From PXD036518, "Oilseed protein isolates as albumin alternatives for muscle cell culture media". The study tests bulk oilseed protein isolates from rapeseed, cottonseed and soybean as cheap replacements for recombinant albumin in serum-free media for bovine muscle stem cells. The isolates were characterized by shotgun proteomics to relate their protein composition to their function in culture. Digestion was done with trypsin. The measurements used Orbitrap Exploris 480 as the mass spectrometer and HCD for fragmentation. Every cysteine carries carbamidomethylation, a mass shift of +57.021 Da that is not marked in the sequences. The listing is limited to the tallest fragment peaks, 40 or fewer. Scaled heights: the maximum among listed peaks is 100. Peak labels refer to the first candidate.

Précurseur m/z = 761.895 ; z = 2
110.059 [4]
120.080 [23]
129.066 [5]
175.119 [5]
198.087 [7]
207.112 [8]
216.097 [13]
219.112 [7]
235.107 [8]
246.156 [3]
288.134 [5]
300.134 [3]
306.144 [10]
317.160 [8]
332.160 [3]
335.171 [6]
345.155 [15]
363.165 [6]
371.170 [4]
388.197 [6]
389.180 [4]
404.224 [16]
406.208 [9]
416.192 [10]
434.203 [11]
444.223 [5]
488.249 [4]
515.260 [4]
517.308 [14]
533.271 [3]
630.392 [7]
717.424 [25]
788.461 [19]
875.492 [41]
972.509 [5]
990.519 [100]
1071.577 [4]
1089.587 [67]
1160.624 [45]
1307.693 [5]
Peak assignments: y1 +R = 175.12 | y2 +A = 246.16 | y4 +GT = 404.22 | y5 +L = 517.31 | y6 +I = 630.39 | y7 +S = 717.42 | y8 +A = 788.46 | y9 +S = 875.49 | y10 +D = 990.52 | y11 +V = 1089.59 | y12 +A = 1160.62 | y13 +F = 1307.69 | b2 +GA = 129.07 | b3 +S = 216.10 | b4 +F = 363.17 | b5 +A = 434.20 | b6 +V = 533.27 | y10-H2O = 972.51 | y11-H2O = 1071.58 | b3-H2O = 198.09 | b4-H2O = 345.16 | b5-H2O = 416.19 | b6-H2O = 515.26 | a4 = 335.17 | a5 = 406.21 | internal-SF-CO = 207.11 | internal-FA = 219.11 | internal-SF = 235.11 | internal-ASF-H2O = 288.13 | internal-ASF = 306.14 | immonium F = 120.08
Leading candidate: GASFAVDSASILGTAR (0.99)
Theoretical neutral mass: 1521.7787 Da | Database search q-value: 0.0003 | Neutral mass: 1521.775 Da